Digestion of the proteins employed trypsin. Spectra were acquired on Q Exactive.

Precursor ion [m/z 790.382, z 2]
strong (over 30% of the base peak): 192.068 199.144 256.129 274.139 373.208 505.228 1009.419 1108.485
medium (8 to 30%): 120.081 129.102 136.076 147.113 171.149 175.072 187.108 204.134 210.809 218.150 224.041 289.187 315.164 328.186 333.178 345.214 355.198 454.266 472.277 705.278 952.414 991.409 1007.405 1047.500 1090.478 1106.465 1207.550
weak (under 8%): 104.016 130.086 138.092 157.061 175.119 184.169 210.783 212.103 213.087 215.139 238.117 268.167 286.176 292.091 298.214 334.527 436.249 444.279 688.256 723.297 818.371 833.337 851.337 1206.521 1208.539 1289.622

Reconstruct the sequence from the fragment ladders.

Precursor m/z 790.382 at 2+ works out to 1578.749 Da neutral mass.

The y-ion series, read from the C-terminus, with a start of 19.018 (water plus a proton):
y1 147.113: +128.095 = K
y2 204.134: +57.021 = G
y3 333.178: +129.044 = E
y5 505.228: +172.050 = a gap that may be D + G (this step gives no order)
y 723.297: +218.069 = a gap that may be A + M(+15.99), or M + S (this step gives no order)
y 851.337: +128.040 = Q
y 1009.419: +158.082 = a gap that may be A + S, or G + T (this step gives no order)
y 1108.485: +99.066 = V
y 1207.550: +99.065 = V
What is left from the last y ion to MH+: 372.21 = a gap, left open

Reading from the N-terminal end, the b series starts at a proton (1.007):
b2 175.072: +174.065 = a gap that may be A + C, or S + S (this step gives no order)
b3 274.139: +99.067 = V
b4 373.208: +99.069 = V
b5 472.277: +99.069 = V

Partial sequence: [174.065]VVVV[158.082]Q[218.069][172.050]EGK.

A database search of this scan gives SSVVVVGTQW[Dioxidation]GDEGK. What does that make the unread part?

174.065 = SS (calculated 174.064)
158.082 = GT (calculated 158.069)
218.069 = W[Dioxidation] (calculated 218.069)
172.050 = GD (calculated 172.048)
Its calculated mass is 1578.753 Da, and the precursor gives 1578.749.

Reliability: probable
Assigned peaks: 129.102 -> y_1-H2O+ | 130.086 -> y_1-NH3+ | 147.113 -> y_1+ | 157.061 -> b_2-H2O+ | 171.149 -> int. VV-CO | 175.072 -> b_2+ | 187.108 -> y_2-NH3+ | 199.144 -> int. VV | 204.134 -> y_2+ | 256.129 -> b_3-H2O+ | 268.167 -> int. SVV-H2O | 274.139 -> b_3+ | 286.176 -> int. SVV | 298.214 -> int. VVV | 315.164 -> y_3-H2O+ | 333.178 -> y_3+ | 345.214 -> a_4+ | 355.198 -> b_4-H2O+ | 373.208 -> b_4+ | 444.279 -> a_5+ | 454.266 -> b_5-H2O+ | 472.277 -> b_5+ | 505.228 -> y_5+ | 705.278 -> y_6-H2O+ | 723.297 -> y_6+ | 833.337 -> y_7-H2O+ | 851.337 -> y_7+ | 952.414 -> y_8+ | 991.409 -> y_9-H2O+ | 1009.419 -> y_9+ | 1090.478 -> y_10-H2O+ | 1108.485 -> y_10+ | 1207.550 -> y_11+ | 1289.622 -> y_12-NH3+